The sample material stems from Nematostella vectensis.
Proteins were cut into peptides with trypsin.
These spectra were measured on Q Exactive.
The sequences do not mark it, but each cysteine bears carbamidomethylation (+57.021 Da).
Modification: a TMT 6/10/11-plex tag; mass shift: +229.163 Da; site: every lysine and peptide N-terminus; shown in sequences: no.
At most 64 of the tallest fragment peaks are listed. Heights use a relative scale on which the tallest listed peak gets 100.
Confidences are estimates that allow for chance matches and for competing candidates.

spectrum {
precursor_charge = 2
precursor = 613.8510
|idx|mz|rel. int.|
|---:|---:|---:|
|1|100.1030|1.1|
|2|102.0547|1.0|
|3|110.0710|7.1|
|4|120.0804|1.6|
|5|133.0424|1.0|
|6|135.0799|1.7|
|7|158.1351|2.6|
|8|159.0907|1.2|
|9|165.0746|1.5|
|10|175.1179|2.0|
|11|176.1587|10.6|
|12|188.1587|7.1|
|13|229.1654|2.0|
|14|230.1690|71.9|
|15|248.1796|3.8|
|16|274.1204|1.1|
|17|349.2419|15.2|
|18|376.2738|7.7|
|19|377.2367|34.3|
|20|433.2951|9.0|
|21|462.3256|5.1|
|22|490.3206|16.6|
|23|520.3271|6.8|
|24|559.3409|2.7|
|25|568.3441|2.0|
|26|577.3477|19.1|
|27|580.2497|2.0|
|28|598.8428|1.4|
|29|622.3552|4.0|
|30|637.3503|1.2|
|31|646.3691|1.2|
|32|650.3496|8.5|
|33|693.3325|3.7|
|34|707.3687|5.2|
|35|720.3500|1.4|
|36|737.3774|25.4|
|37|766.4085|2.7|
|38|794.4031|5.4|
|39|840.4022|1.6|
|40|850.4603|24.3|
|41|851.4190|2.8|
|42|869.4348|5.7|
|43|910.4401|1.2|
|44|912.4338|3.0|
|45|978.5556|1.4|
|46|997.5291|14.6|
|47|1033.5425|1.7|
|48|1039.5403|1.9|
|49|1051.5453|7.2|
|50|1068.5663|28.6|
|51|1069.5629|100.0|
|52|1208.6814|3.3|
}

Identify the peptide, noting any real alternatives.
FLCGSGK
Probability: 99%

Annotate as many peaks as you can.
120.0804 (immonium F); 133.0424 (immonium C(cam)); 230.1690 (whole tag); 349.2419 (a1); 376.2738 (y1); 377.2367 (b1); 433.2951 (y2); 462.3256 (a2); 490.3206 (b2); 520.3271 (y3); 559.3409 (y4-H2O); 577.3477 (y4); 622.3552 (a3); 650.3496 (b3); 707.3687 (b4); 720.3500 (y5-NH3); 737.3774 (y5); 766.4085 (a5); 794.4031 (b5); 850.4603 (y6); 851.4190 (b6)

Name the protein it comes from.
ZZ-type domain-containing protein (NEMVEDRAFT_v1g85254, A7RKW6), residues 286 to 292.

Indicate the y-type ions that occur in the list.
y1, y2, y3, y4, y5 and y6.

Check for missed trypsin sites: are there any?
No, none.

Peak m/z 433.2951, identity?
Ion: y2. m/z: 433.2951. Corresponds to the last 2 residues (GK), charge 1+.